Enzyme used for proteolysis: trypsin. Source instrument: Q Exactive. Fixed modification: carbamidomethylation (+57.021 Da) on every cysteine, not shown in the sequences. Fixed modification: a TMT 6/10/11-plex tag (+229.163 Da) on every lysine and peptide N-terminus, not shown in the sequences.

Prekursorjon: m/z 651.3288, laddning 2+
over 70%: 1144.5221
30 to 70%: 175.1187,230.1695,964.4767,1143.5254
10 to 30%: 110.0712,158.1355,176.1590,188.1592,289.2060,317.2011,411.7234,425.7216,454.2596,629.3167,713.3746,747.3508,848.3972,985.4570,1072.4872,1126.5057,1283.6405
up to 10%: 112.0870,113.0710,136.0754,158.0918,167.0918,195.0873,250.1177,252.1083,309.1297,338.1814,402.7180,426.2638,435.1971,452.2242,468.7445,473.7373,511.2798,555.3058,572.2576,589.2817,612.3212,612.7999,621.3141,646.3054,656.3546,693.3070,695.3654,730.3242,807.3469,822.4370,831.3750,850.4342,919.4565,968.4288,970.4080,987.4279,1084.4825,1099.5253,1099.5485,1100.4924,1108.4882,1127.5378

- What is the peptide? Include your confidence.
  {"SHTTGHNYR": 0.99}

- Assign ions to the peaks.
  * 175.1187 = y1+
* 338.1814 = y2+
* 452.2242 = y3+
* 589.2817 = y4+
* 646.3054 = y5+
* 747.3508 = y6+
* 848.3972 = y7+
* 985.4570 = y8+
* 317.2011 = b1+
* 454.2596 = b2+
* 555.3058 = b3+
* 656.3546 = b4+
* 713.3746 = b5+
* 850.4342 = b6+
* 425.7216 = b6++
* 964.4767 = b7+
* 1127.5378 = b8+
* 158.0918 = y1-NH3+
* 435.1971 = y3-NH3+
* 572.2576 = y4-NH3+
* 730.3242 = y6-NH3+
* 831.3750 = y7-NH3+
* 968.4288 = y8-NH3+
* 695.3654 = b5-H2O+
* 473.7373 = b7-H2O++
* 289.2060 = a1+
* 426.2638 = a2+
* 822.4370 = a6+
* 1099.5485 = a8+
* 167.0918 = int. GH-CO
* 195.0873 = int. GH
* 252.1083 = int. HN
* 309.1297 = int. GHN
* 110.0712 = H immonium
* 112.0870 = R-NH3 immonium
* 136.0754 = Y immonium
* 230.1695 = tag ion

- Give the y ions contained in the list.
  y1, y2, y3, y4, y5, y6, y7 and y8.

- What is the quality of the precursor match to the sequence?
  Error in ppm: -3.4 (calculated m/z 651.3310).

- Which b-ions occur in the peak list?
  b1, b2, b3, b4, b5, b6, b7 and b8.

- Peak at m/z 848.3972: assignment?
  The ion y7+ gives the peak at m/z 848.3972; it corresponds to the last 7 residues (TTGHNYR), charge 1+.